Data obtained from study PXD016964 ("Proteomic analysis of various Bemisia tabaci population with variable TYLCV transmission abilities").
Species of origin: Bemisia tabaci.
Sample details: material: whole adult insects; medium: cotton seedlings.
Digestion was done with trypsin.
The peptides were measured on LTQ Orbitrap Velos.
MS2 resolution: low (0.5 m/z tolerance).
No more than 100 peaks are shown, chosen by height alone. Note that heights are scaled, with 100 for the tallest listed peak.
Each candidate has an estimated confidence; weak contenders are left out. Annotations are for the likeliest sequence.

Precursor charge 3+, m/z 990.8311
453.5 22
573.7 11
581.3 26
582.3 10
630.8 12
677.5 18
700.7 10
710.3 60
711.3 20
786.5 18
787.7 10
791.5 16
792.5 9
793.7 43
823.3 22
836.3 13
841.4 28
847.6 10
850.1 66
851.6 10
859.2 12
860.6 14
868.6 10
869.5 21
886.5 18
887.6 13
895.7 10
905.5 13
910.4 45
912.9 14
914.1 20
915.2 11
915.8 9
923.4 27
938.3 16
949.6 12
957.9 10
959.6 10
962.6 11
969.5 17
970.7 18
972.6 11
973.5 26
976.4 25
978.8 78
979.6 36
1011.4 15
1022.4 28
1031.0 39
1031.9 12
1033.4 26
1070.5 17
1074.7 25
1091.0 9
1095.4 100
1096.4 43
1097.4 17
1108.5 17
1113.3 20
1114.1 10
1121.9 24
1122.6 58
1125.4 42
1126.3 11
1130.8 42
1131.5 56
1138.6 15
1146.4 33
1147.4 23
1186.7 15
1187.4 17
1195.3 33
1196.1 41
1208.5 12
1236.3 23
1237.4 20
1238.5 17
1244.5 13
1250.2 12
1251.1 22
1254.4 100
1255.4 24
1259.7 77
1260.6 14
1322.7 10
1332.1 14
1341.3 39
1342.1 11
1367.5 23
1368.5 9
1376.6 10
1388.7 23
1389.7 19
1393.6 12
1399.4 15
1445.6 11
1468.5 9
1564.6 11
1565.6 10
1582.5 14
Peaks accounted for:
- 581.3: y4
- 710.3: y5 +E
- 823.3: y6 +L
- 910.4: y7 +S
- 1011.4: y8 +T
- 1125.4: y9 +N
- 1254.4: y10 +E
- 1367.5: y11 +I
- 1468.5: y12 +T
- 1582.5: y14 +GG
- 912.9: y16^2 +LE
- 969.5: y17^2 +I
- 677.5: b6
- 905.5: b8 +NN
- 976.4: b9 +A
- 1146.4: b11 +GI
- 1388.7: b13 +LE
- 1445.6: b14 +G
- 859.2: b17^2 +GTI
- 923.4: b18^2 +E
- 1031.0: b20^2 +NT
- 1074.7: b21^2 +S
- 1131.5: b22^2 +L
- 1195.3: b23^2 +E
- 1341.3: b25^2 +QY
- 850.1: b17-H2O^2
- 1033.4: b10 or y19^2
- 1259.7: b12 or b24^2
- 582.3: y4 M+1
- 711.3: y5 M+1
- 1126.3: y9 M+1
- 1255.4: y10 M+1
- 1368.5: y11 M+1
- 1389.7: b13 M+1
Sequence: HLDVLVNNAGILEGGTIENTSLEQYDR
Confidence: almost certain
Calculated monoisotopic mass: 2969.4730 Da | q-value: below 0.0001 | From protein: Ketoreductase domain-containing protein (BEMITA_LOCUS8388, A0A9P0ADP8) | Protein positions: 83-109 | Organism: Bemisia tabaci